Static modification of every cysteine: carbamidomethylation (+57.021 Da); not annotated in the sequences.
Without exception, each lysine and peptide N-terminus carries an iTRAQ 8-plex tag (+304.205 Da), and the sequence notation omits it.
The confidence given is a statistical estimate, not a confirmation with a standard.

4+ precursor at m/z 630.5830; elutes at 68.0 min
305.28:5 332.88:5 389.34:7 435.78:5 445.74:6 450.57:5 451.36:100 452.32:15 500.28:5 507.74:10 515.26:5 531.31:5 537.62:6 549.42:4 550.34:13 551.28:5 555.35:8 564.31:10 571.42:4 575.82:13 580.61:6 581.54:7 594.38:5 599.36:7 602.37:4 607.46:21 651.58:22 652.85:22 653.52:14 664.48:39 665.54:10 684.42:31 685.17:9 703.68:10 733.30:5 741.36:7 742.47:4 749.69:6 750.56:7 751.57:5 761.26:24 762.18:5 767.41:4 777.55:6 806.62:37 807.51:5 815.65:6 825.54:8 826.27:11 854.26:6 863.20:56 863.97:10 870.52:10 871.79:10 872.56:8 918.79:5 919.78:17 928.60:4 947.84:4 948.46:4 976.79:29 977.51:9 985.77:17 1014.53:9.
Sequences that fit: {"SYEGEEDTPM[Oxidation]GLLLGGVK": 0.99}
PTMs: oxidation on M10 | Calculated mass: 2518.3086 Da | Precursor error: -2.3 ppm | Share of listed intensity explained: 63% | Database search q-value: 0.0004
Peak labels:
ion	m/z
y5^2	389.34
y1	451.36
y1 isotope	452.32
y2	550.34
y2 isotope	551.28
b2	555.35
y3	607.46
y10^2	652.85
y4	664.48
y4 isotope	665.54
b3	684.42
y11^2	703.68
b4	741.36
y12^2	761.26
y5	777.55
b12-H2O^2	806.62
y13^2	825.54
b13-H2O^2	863.20
b5	870.52
b14-H2O^2	919.78
b14^2	928.60
b16-H2O^2	976.79
b16^2 or y7-H2O	985.77

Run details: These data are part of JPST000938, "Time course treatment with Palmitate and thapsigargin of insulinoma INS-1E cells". The biological material was derived from Rattus rattus. Recorded for this sample: material: INS-1E insulinoma cells; strain: INS-1E. For digestion, trypsin was used. Spectra from LTQ Orbitrap Velos, fragmentation method CID. Fragment masses are of low resolution, good to about 0.5 m/z.